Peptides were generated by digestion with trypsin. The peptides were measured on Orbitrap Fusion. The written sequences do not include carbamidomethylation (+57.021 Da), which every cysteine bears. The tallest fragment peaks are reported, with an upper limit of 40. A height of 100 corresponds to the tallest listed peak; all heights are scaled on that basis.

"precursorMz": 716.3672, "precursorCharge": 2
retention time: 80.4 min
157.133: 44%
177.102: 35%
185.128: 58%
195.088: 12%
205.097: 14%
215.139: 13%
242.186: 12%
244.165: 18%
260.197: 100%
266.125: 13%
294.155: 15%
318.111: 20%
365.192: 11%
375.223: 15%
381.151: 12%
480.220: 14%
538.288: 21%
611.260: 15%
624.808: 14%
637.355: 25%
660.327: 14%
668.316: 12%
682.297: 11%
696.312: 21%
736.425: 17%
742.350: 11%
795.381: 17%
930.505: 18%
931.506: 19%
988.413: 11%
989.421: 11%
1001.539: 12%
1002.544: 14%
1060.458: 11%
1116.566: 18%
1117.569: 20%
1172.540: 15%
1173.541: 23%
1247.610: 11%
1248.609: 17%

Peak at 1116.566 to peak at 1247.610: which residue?
Peak-to-peak difference 131.044; matches methionine (M), residue mass 131.040.

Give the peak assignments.
157.133 a2; 185.128 b2; 195.088 GH internal; 242.186 y2-18; 260.197 y2; 266.125 AGH internal; 294.155 GHV internal; 318.111 AMD internal; 365.192 AGHV internal; 375.223 y3; 381.151 DAGH internal; 538.288 y4; 637.355 y5; 668.316 a7; 696.312 b7; 736.425 y6; 795.381 b8; 930.505 y8; 931.506 y8 M+1; 1001.539 y9; 1002.544 y9 M+1; 1116.566 y10; 1117.569 y10 M+1; 1172.540 b11; 1247.610 y11

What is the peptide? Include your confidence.
IAMDAGHVVYDLK 0.99

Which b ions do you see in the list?
b2, b7, b8 and b11.